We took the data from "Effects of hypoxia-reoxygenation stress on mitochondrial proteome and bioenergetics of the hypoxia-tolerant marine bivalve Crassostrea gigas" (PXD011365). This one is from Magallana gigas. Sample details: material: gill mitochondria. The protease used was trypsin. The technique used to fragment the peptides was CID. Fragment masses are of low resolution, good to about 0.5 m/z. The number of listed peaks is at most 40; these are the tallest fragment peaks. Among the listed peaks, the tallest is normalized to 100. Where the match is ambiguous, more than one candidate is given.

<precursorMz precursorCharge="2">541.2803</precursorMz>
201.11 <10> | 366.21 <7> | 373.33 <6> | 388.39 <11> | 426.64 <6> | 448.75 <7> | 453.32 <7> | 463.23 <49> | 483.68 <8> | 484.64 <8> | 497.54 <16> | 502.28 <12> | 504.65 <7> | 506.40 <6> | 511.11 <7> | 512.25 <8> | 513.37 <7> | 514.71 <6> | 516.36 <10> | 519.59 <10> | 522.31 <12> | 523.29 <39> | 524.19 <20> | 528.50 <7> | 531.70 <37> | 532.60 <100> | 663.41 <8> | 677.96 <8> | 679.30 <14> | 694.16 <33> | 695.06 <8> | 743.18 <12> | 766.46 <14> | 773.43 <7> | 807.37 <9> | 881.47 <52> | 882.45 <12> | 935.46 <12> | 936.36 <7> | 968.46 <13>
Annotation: [(388.39, "y3"), (516.36, "y4"), (679.30, "y5"), (766.46, "y6"), (881.47, "y7"), (968.46, "y8"), (484.64, "y8 2+"), (201.11, "b2"), (694.16, "b6"), (807.37, "b7"), (935.46, "b8"), (532.60, "p-H2O 2+"), (695.06, "b6 isotope"), (882.45, "y7 isotope"), (936.36, "b8 isotope")]
Possible peptides:
1. LSDSYQLQK	confident, 99%
Modifications: none
Formula: C47H76N12O17
Theoretical neutral mass: 1080.5451 Da
Precursor mass error: +0.8 ppm
Explained intensity: 49%
Cleavages seen: 8 of 8
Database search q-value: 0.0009